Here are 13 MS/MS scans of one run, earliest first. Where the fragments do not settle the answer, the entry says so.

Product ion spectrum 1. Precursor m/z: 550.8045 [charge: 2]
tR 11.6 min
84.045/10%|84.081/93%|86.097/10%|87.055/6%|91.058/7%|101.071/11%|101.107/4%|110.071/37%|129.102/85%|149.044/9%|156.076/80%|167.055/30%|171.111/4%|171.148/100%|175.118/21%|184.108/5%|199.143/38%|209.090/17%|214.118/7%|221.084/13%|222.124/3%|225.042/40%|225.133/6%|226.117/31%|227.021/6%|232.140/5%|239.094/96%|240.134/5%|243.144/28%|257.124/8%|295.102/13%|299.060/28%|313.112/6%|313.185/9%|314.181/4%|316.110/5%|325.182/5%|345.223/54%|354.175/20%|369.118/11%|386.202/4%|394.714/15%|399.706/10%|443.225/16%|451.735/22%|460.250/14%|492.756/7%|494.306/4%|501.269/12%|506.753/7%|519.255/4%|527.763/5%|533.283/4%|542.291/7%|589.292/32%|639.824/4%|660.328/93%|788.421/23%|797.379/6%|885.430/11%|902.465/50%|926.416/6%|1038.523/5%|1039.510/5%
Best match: VVNKAEDLGR
Confidence: confident, 99%
Chemical formula: C46H81N15O16
Calculated monoisotopic mass: 1099.5986 Da
Cleavages seen: 9 of 9
Protein's organism: Nitrospira moscoviensis
Observed mass: 1099.594 Da
Residues the ladder does not order: none
What each peak is: 175.12 = y_1, 232.14 = y_2, 345.22 = y_3, 460.25 = y_4, 589.29 = y_5, 660.33 = y_6, 788.42 = y_7, 394.71 = y_7(2+), 902.47 = y_8, 451.74 = y_8(2+), 501.27 = y_9(2+), 199.14 = b_2, 313.19 = b_3, 443.23 = y_4-NH3, 386.20 = y_7-NH3(2+), 885.43 = y_8-NH3, 492.76 = y_9-NH3(2+), 494.31 = b_5-H2O, 171.15 = a_2, 542.29 = parent-NH3(2+), 171.11 = internal LG, 214.12 = internal VN, 243.14 = internal NK, 314.18 = internal NKA, 316.11 = internal AED, 84.05 = Imm-E-H2O, 84.08 = Imm-K-NH3, 86.10 = Imm-L/I, 87.06 = Imm-N, 101.11 = Imm-K

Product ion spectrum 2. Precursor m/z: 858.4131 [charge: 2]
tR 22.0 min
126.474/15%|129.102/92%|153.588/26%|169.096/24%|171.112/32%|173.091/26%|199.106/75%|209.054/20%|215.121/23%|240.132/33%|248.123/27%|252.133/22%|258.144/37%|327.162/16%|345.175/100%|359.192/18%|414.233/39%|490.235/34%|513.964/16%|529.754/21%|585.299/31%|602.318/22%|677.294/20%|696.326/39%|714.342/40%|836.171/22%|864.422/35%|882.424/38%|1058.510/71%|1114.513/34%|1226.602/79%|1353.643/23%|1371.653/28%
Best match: KETMPAPSGSGAKEPTAG
Confidence: fairly confident, 90%
Chemical formula: C71H118N20O27S
Calculated monoisotopic mass: 1714.8196 Da
Cleavages seen: 7 of 17
Protein's organism: Nitrospira moscoviensis
Observed mass: 1714.812 Da
Residues the ladder does not order: K1-E2, P5-A6, P7-A12, K13-E14, T16-G18
What each peak is: 248.12 = y_3, 345.18 = y_4, 602.32 = y_6, 1058.51 = y_12, 529.75 = y_12(2+), 1226.60 = y_14, 258.14 = b_2, 359.19 = b_3, 490.24 = b_4, 1114.51 = b_12, 1371.65 = b_14, 327.16 = y_4-H2O, 240.13 = b_2-H2O, 1353.64 = b_14-H2O, 169.10 = internal PA, 171.11 = internal PT-CO, 173.09 = internal TA, 199.11 = internal PT

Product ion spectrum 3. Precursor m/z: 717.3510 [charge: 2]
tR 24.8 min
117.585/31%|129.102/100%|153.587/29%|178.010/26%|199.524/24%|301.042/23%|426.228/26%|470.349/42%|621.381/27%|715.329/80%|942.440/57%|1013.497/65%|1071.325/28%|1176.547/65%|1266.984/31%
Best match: KEYAGGLPEENAR
Confidence: fairly confident, 90%
Chemical formula: C61H96N18O22
Calculated monoisotopic mass: 1432.6947 Da
Cleavages seen: 3 of 12
Protein's organism: Nitrospira moscoviensis
Observed mass: 1432.687 Da
Residues the ladder does not order: K1-E2, A4-L7, P8-R13
What each peak is: 715.33 = y_6, 1013.50 = y_10, 1176.55 = y_11

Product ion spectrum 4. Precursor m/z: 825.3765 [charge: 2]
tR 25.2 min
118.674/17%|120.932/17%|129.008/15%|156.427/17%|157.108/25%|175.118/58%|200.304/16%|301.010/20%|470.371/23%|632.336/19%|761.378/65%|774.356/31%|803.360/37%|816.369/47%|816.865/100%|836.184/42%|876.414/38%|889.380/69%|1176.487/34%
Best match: RGSLNMDDEGTPTTR
Confidence: fairly confident, 90%
Chemical formula: C64H108N22O27S
Calculated monoisotopic mass: 1648.7475 Da
Cleavages seen: 5 of 14
Protein's organism: Nitrospira moscoviensis
Observed mass: 1648.738 Da
Residues the ladder does not order: R1-D7, G10-T11, P12-T14
What each peak is: 175.12 = y_1, 632.34 = y_6, 761.38 = y_7, 876.41 = y_8, 774.36 = b_7, 889.38 = b_8, 1176.49 = b_11, 157.11 = y_1-H2O, 816.37 = parent-H2O(2+), 816.87 = parent-NH3(2+)

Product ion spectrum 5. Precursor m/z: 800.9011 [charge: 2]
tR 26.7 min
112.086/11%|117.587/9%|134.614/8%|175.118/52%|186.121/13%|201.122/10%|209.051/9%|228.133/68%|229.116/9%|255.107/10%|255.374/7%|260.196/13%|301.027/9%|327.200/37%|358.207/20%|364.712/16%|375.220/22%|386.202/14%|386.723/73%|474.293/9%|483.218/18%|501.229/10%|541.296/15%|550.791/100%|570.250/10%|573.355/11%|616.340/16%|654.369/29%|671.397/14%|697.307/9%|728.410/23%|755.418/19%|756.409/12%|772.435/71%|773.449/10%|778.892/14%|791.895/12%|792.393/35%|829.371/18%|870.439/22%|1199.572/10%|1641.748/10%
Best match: AGSGLDNVDTPAATRR
Confidence: fairly confident, 90%
Chemical formula: C64H109N23O25
Calculated monoisotopic mass: 1599.7965 Da
Cleavages seen: 5 of 15
Protein's organism: Nitrospira moscoviensis
Observed mass: 1599.788 Da
Residues the ladder does not order: A1-L5, N7-D9, P11-R15
What each peak is: 175.12 = y_1, 671.40 = y_6, 772.44 = y_7, 550.79 = y_10(2+), 386.20 = b_5, 501.23 = b_6, 829.37 = b_9, 654.37 = y_6-NH3, 755.42 = y_7-NH3, 870.44 = y_8-NH3, 255.11 = b_4-H2O, 483.22 = b_6-H2O, 697.31 = b_8-NH3, 358.21 = a_5, 791.90 = parent-H2O(2+), 792.39 = parent-NH3(2+), 201.12 = internal LD-CO, 229.12 = internal LD, 112.09 = Imm-R-NH3

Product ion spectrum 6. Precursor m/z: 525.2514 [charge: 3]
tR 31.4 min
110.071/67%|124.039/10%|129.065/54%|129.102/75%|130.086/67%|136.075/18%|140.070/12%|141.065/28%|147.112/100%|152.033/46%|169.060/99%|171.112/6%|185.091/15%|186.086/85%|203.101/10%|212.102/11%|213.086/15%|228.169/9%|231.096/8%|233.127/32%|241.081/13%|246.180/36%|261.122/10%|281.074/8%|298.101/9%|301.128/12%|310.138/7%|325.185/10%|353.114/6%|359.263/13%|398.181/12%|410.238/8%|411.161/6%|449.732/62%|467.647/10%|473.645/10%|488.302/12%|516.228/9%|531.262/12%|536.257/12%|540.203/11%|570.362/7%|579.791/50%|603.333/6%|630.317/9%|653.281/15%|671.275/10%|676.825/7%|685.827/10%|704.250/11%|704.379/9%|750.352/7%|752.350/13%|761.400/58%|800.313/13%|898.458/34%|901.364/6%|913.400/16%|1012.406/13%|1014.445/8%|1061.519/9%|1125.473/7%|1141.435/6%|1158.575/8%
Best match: GQETPYHGTDELVK
Confidence: confident, 99%
Chemical formula: C68H104N18O25
Calculated monoisotopic mass: 1572.7420 Da
Cleavages seen: 12 of 13
Protein's organism: Nitrospira moscoviensis
Observed mass: 1572.732 Da
Residues the ladder does not order: G1-Q2
What each peak is: 147.11 = y_1, 246.18 = y_2, 359.26 = y_3, 488.30 = y_4, 603.33 = y_5, 704.38 = y_6, 761.40 = y_7, 898.46 = y_8, 449.73 = y_8(2+), 1061.52 = y_9, 531.26 = y_9(2+), 1158.58 = y_10, 579.79 = y_10(2+), 630.32 = y_11(2+), 186.09 = b_2, 129.10 = y_1-H2O, 130.09 = y_1-NH3, 228.17 = y_2-H2O, 685.83 = y_12-H2O(2+), 750.35 = y_13-NH3(2+), 169.06 = b_2-NH3, 298.10 = b_3-NH3, 203.10 = internal ET-CO, 213.09 = internal ET-H2O, 231.10 = internal ET, 233.13 = internal PY-CO, 261.12 = internal PY, 301.13 = internal YH, 398.18 = internal PYH, 411.16 = internal HGTD, 671.28 = internal PYHGTD, 110.07 = Imm-H, 136.08 = Imm-Y

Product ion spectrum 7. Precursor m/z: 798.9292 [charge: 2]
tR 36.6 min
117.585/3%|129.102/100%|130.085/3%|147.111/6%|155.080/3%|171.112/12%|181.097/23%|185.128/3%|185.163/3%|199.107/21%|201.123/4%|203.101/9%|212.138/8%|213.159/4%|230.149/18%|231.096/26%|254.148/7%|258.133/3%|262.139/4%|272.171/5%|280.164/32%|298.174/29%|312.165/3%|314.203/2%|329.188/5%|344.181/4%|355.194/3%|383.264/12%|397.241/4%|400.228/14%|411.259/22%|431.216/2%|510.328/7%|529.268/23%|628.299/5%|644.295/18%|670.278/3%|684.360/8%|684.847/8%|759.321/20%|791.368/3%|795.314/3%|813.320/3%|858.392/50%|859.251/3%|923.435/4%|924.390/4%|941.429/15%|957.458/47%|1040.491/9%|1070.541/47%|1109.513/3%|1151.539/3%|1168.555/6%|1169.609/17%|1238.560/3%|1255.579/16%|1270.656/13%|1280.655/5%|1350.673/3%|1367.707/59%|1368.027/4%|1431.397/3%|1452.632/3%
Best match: TKPTVLVVDDEAGPR
Confidence: confident, 99%
Chemical formula: C69H117N19O24
Calculated monoisotopic mass: 1595.8519 Da
Cleavages seen: 12 of 14
Protein's organism: Nitrospira moscoviensis
Observed mass: 1595.844 Da
Residues the ladder does not order: T1-K2, P14-R15
What each peak is: 272.17 = y_2, 329.19 = y_3, 400.23 = y_4, 529.27 = y_5, 644.30 = y_6, 759.32 = y_7, 858.39 = y_8, 957.46 = y_9, 1070.54 = y_10, 1169.61 = y_11, 1270.66 = y_12, 1367.71 = y_13, 684.36 = y_13(2+), 230.15 = b_2, 312.17 = y_3-NH3, 1350.67 = y_13-NH3, 212.14 = b_2-H2O, 411.26 = b_8-NH3(2+), 155.08 = internal GP, 171.11 = internal PT-CO, 181.10 = internal PT-H2O, 185.16 = internal VL-CO, 199.11 = internal PT, 201.12 = internal TV, 213.16 = internal VL, 280.16 = internal PTV-H2O, 298.17 = internal PTV, 314.20 = internal TVL, 510.33 = internal PTVLV

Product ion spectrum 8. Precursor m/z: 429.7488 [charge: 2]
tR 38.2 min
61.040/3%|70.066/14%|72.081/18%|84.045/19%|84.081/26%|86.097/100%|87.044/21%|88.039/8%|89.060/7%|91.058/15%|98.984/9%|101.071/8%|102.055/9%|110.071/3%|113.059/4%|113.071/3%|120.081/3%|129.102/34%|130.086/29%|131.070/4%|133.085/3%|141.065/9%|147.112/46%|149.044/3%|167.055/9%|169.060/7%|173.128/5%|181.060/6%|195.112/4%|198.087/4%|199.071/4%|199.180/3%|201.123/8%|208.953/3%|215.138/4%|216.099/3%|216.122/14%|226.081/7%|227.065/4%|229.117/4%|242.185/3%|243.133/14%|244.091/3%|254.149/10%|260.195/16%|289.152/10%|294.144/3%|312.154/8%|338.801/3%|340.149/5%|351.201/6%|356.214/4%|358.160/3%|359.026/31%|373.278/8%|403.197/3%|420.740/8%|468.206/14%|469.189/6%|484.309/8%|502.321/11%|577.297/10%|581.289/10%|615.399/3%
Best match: QDIELLK
Confidence: confident, 99%
Chemical formula: C38H67N9O13
Calculated monoisotopic mass: 857.4858 Da
Cleavages seen: 5 of 6
Protein's organism: Nitrospira moscoviensis
Observed mass: 857.483 Da
Residues the ladder does not order: Q1-D2
What each peak is: 147.11 = y_1, 260.20 = y_2, 373.28 = y_3, 502.32 = y_4, 615.40 = y_5, 244.09 = b_2, 129.10 = y_1-H2O, 130.09 = y_1-NH3, 242.19 = y_2-H2O, 484.31 = y_4-H2O, 226.08 = b_2-H2O, 227.07 = b_2-NH3, 340.15 = b_3-NH3, 468.21 = b_4-H2O, 469.19 = b_4-NH3, 581.29 = b_5-H2O, 101.07 = a_1, 216.10 = a_2, 420.74 = parent-H2O(2+), 201.12 = internal DI-CO, 215.14 = internal IE-CO, 229.12 = internal DI, 243.13 = internal IE, 356.21 = internal IEL, 358.16 = internal DIE, 84.05 = Imm-E-H2O, 84.08 = Imm-K-NH3, 86.10 = Imm-L/I, 88.04 = Imm-D, 102.06 = Imm-E

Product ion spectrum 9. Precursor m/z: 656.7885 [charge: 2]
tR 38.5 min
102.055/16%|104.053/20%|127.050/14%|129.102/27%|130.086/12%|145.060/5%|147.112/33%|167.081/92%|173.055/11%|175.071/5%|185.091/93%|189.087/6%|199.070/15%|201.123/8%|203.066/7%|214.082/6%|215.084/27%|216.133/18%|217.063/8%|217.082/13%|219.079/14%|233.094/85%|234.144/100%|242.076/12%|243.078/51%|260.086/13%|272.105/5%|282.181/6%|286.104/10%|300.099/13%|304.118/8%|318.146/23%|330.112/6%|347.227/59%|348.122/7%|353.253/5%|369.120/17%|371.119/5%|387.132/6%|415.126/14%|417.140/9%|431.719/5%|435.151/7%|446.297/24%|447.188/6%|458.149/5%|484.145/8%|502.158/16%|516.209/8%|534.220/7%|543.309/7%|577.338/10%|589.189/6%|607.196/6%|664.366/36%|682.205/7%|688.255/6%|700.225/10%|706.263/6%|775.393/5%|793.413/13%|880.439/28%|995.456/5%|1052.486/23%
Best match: EMGDSESMVISK
Confidence: confident, 99%
Chemical formula: C52H89N13O22S2
Calculated monoisotopic mass: 1311.5687 Da
Cleavages seen: 9 of 11
Protein's organism: Nitrospira moscoviensis
Observed mass: 1311.562 Da
Residues the ladder does not order: E1-M2, G3-D4
What each peak is: 147.11 = y_1, 234.14 = y_2, 347.23 = y_3, 446.30 = y_4, 577.34 = y_5, 664.37 = y_6, 793.41 = y_7, 880.44 = y_8, 1052.49 = y_10, 129.10 = y_1-H2O, 130.09 = y_1-NH3, 216.13 = y_2-H2O, 775.39 = y_7-H2O, 431.72 = y_8-H2O(2+), 243.08 = b_2-H2O, 300.10 = b_3-H2O, 415.13 = b_4-H2O, 502.16 = b_5-H2O, 102.06 = a_1, 233.09 = a_2, 145.06 = internal GD-CO, 173.06 = internal GD, 175.07 = internal DS-CO, 189.09 = internal SE-CO, 199.07 = internal SE-H2O, 201.12 = internal IS, 203.07 = internal DS, 217.08 = internal SE, 219.08 = internal SM, 242.08 = internal GDS-H2O, 260.09 = internal GDS, 318.15 = internal SMV, 330.11 = internal ESM-H2O, 348.12 = internal ESM, 435.15 = internal SESM, 447.19 = internal ESMV, 104.05 = Imm-M

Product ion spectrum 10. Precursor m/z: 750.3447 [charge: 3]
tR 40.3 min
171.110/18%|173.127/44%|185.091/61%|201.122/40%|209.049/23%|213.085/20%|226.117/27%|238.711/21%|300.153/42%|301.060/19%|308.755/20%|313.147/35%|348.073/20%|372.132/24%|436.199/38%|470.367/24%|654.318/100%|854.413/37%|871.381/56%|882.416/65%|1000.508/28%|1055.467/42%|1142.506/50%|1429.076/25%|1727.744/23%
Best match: REGPVDPMPQSPSPSDEGGGPR
Confidence: tentative, 60%
Next best: another sequence or form, tentative, 40%
Observed mass: 2248.012 Da
What each peak is: 871.38 = y_9, 436.20 = y_9(2+), 1055.47 = y_11, 1142.51 = y_12, 654.32 = b_6, 882.42 = b_8, 854.41 = a_8

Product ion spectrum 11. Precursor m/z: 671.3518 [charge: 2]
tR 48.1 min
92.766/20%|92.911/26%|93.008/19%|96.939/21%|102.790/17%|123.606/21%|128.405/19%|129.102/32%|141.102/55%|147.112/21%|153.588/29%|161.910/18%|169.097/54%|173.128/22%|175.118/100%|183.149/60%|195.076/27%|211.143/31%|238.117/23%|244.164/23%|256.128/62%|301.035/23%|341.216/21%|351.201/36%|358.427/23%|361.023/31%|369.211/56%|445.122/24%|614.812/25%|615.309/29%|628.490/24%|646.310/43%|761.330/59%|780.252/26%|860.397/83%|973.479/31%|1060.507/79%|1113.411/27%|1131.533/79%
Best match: LPASLVDEQVDR
Confidence: confident, 99%
Chemical formula: C57H96N16O21
Calculated monoisotopic mass: 1340.6936 Da
Cleavages seen: 8 of 11
Protein's organism: Nitrospira moscoviensis
Observed mass: 1340.689 Da
Residues the ladder does not order: E8-D11
What each peak is: 175.12 = y_1, 646.31 = y_5, 761.33 = y_6, 860.40 = y_7, 973.48 = y_8, 1060.51 = y_9, 1131.53 = y_10, 614.81 = y_11(2+), 211.14 = b_2, 369.21 = b_4, 351.20 = b_4-H2O, 183.15 = a_2, 341.22 = a_4, 141.10 = internal PA-CO, 169.10 = internal PA, 238.12 = internal PAS-H2O, 256.13 = internal PAS, 615.31 = y_11(2+)+i

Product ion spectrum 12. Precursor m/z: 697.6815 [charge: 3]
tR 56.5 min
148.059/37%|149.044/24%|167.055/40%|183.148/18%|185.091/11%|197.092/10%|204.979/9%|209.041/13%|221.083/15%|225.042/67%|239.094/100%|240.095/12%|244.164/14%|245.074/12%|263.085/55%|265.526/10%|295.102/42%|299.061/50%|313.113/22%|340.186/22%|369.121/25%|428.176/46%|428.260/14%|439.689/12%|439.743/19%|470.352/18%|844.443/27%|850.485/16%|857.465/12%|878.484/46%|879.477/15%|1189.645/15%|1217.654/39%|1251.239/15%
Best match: LSARPPGQAPLEPSQDLADE
Confidence: fairly confident, 90%
Chemical formula: C89H143N25O33
Calculated monoisotopic mass: 2090.0280 Da
Cleavages seen: 5 of 19
Protein's organism: Nitrospira moscoviensis
Observed mass: 2090.023 Da
Residues the ladder does not order: L1-R4, P5-A9, P10-E12, P13-A18
What each peak is: 148.06 = y_1, 263.09 = y_2, 428.26 = b_4, 878.48 = b_9, 439.74 = b_9(2+), 1217.65 = b_12, 245.07 = y_2-H2O, 244.16 = a_3, 850.49 = a_9, 340.19 = internal PLE, 428.18 = internal PSQD

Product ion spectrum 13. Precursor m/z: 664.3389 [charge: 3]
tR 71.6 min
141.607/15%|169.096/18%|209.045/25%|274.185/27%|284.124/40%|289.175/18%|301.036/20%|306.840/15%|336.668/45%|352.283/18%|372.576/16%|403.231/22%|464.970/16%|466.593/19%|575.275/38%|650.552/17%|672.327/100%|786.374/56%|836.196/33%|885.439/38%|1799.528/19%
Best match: IAEGPEPADLIVNPGDEVR
Confidence: fairly confident, 90%
Chemical formula: C86H139N23O31
Calculated monoisotopic mass: 1990.0007 Da
Cleavages seen: 6 of 18
Protein's organism: Nitrospira moscoviensis
Observed mass: 1989.995 Da
Residues the ladder does not order: I1-I11, G15-D16, V18-R19
What each peak is: 274.19 = y_2, 403.23 = y_3, 575.28 = y_5, 672.33 = y_6, 336.67 = y_6(2+), 786.37 = y_7, 885.44 = y_8, 169.10 = internal PA, 284.12 = internal EGP

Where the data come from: This one is from Nitrospira moscoviensis. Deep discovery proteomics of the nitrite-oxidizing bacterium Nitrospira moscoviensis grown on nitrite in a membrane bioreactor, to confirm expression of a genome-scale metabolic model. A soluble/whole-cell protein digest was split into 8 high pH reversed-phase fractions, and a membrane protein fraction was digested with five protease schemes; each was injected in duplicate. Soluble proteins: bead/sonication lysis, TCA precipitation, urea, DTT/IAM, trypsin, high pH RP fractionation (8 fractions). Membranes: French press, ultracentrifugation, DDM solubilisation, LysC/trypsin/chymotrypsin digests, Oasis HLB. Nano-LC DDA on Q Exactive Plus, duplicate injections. Sample conditions: run type: fraction series; strain: M-1; genome: NZ_CP011801.1; material: cells; medium: NOB mineral salts medium with nitrite; setting: membrane bioreactor, steady state; extract: soluble protein fraction, high pH reversed-phase fractionated; fraction: high pH fraction 2. The peptides come from proteins digested with trypsin.